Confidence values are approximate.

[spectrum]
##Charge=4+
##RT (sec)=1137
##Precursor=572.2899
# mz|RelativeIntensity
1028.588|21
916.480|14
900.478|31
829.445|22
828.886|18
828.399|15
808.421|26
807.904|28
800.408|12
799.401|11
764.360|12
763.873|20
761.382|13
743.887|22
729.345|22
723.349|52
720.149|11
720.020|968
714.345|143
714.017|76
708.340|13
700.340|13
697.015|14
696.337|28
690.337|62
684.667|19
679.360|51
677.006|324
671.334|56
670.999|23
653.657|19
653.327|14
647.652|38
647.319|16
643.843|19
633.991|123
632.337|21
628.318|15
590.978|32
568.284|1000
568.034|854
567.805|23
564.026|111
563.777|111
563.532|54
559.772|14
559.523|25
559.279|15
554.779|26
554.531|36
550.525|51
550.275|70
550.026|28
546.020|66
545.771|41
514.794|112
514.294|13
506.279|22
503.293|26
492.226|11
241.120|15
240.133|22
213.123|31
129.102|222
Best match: KEEERQEALRQQEEERKA
Assignment confidence: firm
Modifications: none; Elemental formula: C92H156N32O36; Theoretical neutral mass: 2285.1360 Da; Intensity explained: 66%; Measured neutral mass: 2285.130 Da
Fragment annotation: 568.284 -> precursor-17(4+) M+1, 720.020 -> y17(3+), 568.034 -> precursor-17(4+), 677.006 -> y16(3+), 633.991 -> y15(3+), 690.337 -> b16(3+), 679.360 -> y11(2+), 590.978 -> y14(3+), 503.293 -> y4, 743.887 -> y12(2+), 240.133 -> b2-18, 632.337 -> y5, 643.843 -> y10(2+), 241.120 -> b2-17, 761.382 -> y6, 492.226 -> b8-17(2+), 799.401 -> y13-17(2+)

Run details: Species sampled: Homo sapiens. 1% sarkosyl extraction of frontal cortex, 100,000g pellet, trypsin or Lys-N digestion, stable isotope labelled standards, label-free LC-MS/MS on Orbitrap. Protease: Lys-N. Instrument: Orbitrap Eclipse, HCD.